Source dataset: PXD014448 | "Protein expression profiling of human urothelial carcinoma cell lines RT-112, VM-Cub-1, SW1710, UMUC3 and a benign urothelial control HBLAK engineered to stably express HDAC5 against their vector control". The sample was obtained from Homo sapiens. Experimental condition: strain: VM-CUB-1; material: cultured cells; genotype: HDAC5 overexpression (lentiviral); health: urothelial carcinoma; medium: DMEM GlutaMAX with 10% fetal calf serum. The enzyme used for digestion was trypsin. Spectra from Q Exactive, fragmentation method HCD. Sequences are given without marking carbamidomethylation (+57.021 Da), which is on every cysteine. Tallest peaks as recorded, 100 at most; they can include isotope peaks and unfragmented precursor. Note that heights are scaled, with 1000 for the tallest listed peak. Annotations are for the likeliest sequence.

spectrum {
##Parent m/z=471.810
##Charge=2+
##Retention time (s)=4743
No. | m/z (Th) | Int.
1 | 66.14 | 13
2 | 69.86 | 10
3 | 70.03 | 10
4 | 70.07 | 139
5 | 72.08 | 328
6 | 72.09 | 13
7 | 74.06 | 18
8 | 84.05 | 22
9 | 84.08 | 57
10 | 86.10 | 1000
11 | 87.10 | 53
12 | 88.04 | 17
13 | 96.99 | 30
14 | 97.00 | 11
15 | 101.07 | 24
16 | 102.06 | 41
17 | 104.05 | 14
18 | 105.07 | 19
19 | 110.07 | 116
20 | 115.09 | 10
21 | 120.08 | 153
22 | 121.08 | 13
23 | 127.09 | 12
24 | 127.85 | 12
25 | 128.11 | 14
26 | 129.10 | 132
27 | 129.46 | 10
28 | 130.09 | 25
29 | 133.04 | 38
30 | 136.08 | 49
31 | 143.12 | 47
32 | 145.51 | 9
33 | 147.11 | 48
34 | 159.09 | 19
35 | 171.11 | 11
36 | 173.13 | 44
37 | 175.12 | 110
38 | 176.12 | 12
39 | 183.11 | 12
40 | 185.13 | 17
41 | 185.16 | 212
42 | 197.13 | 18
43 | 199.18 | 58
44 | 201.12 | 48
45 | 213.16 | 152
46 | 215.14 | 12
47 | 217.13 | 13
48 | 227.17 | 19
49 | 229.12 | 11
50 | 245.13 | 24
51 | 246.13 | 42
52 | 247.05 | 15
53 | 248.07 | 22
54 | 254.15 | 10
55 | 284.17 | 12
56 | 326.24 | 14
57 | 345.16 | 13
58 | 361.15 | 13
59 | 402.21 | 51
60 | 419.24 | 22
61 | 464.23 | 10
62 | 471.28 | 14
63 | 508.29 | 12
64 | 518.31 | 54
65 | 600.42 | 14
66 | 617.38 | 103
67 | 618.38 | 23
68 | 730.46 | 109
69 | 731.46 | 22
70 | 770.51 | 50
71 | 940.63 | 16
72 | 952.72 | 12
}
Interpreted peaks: y(1) +R (175.12); y(3) +PF (419.24); y(4) +V (518.31); y(5) +V (617.38); y(6) +I (730.46); b(2) +VL (213.16); b(3) +I (326.24); y(3)-NH3 (402.21); a(2) (185.16); internal VP (197.13); internal LI-CO (199.18); internal PF-CO (217.13); internal LI (227.17); internal PF (245.13); Imm-P (70.07); Imm-V (72.08); Imm-L/I (86.10); Imm-F (120.08); Imm-L/I 13C (87.10); Imm-F 13C (121.08); y(1) 13C (176.12); y(5) 13C (618.38); y(6) 13C (731.46)
Proposed sequence: VLIVVPFR
Assignment confidence: 98%
Chemical formula: C47H79N11O9
Matched intensity: 68%
Bond coverage: 5 of 7
Protein match: U3 small nucleolar RNA-associated protein 25 homolog (UTP25, Q68CQ4)
Location: 355-362
Taxon: Homo sapiens
Neutral mass: 941.605 Da